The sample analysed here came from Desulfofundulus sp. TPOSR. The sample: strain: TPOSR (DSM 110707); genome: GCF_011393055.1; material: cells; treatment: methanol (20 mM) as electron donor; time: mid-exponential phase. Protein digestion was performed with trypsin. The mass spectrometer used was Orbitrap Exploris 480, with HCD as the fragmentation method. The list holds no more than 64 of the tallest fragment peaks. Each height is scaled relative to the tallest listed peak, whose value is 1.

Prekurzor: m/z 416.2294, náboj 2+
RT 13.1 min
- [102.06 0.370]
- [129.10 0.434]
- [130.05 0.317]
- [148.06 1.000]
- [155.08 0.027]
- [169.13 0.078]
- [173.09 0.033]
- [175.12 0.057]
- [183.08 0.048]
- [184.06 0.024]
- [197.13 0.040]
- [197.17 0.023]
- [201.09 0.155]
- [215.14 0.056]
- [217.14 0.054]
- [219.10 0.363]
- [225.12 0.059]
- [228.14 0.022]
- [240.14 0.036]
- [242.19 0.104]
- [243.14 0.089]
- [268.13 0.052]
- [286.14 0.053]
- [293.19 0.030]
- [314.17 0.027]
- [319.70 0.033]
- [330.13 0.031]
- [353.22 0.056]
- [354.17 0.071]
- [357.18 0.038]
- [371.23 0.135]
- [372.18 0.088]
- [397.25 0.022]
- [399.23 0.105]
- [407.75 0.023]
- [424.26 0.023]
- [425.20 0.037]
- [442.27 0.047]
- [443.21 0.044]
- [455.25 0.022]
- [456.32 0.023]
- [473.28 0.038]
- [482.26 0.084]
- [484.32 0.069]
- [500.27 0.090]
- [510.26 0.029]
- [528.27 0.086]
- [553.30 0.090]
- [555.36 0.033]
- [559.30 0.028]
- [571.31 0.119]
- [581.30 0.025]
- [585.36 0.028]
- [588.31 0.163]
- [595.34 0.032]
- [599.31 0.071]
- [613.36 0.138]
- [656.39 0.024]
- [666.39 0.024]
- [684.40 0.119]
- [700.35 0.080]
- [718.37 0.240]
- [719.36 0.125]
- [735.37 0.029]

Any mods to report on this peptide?
No reportable modification.

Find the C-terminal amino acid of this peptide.
The residue is glutamate (E).

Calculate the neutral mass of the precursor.
It is 830.444 Da, since (m/z − 1.00728) × 2 gives that value.

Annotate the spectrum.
{"148.06": "y1 +E", "219.10": "y2 +A", "718.37": "y6", "242.19": "b2 +LK", "371.23": "b3 +E", "484.32": "b4 +L", "613.36": "b5 +E", "684.40": "b6 +A", "130.05": "y1-18", "201.09": "y2-18", "330.13": "y3-18", "443.21": "y4-18", "700.35": "y6-18", "353.22": "b3-18", "595.34": "b5-18", "666.39": "b6-18", "456.32": "a4", "585.36": "a5", "215.14": "internal EL-28", "225.12": "internal EL-18", "243.14": "internal EL", "314.17": "internal LEA", "354.17": "internal ELE-18", "372.18": "internal ELE", "500.27": "internal KELE", "102.06": "Imm-E"}

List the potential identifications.
LKELEAE
Match confidence: 0.99

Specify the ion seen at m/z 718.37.
At m/z 718.37 the ion is y6, which denotes the last 6 residues (KELEAE), charge 1+.

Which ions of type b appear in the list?
b2, b3, b4, b5 and b6.

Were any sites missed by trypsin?
The peptide has 1, after K2.

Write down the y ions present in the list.
y1, y2 and y6.